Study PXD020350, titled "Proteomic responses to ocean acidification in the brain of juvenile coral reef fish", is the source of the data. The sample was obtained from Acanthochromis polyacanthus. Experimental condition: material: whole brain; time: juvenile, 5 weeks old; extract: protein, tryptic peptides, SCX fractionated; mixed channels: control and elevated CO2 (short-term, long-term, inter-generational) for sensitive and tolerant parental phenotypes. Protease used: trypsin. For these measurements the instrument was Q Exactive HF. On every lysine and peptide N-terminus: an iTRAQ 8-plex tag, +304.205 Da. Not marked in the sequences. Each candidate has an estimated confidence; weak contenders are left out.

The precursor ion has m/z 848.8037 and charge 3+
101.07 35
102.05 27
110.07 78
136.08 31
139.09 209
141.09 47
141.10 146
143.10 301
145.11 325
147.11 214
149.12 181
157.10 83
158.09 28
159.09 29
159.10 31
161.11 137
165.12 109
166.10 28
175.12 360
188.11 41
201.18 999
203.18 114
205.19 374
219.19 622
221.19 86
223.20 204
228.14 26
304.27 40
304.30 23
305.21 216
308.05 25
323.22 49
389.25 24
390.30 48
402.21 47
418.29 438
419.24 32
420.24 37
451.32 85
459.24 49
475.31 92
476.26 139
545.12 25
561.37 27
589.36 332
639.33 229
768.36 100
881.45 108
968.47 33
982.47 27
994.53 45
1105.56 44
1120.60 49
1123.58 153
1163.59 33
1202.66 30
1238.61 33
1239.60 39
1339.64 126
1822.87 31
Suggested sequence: LGNPSKTDEIIEYGPFR (firm, 99%)
Modifications: only the fixed ones; Formula: C101[13C]14H182N28[15N]2O34; Calculated monoisotopic mass: 2543.3845 Da; Cleavages seen: 13 of 16; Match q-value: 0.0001; Protein match: Dolichyl-diphosphooligosaccharide--protein glycosyltransferase subunit 1 (A0A3Q1ECQ9)
Labelled peaks: {"418.29": "b1", "175.12": "y1", "589.36": "b3", "639.33": "y5", "305.21": "cleaved tag", "1123.58": "y9", "476.26": "y4", "1339.64": "y11", "881.45": "y7", "768.36": "y6", "475.31": "b2", "459.24": "y4-NH3", "390.30": "a1", "402.21": "y3-NH3", "994.53": "y8", "1105.56": "y9-H2O", "1238.61": "y10", "419.24": "y3", "136.08": "immonium Y", "158.09": "y1-NH3", "561.37": "a3", "102.05": "immonium E"}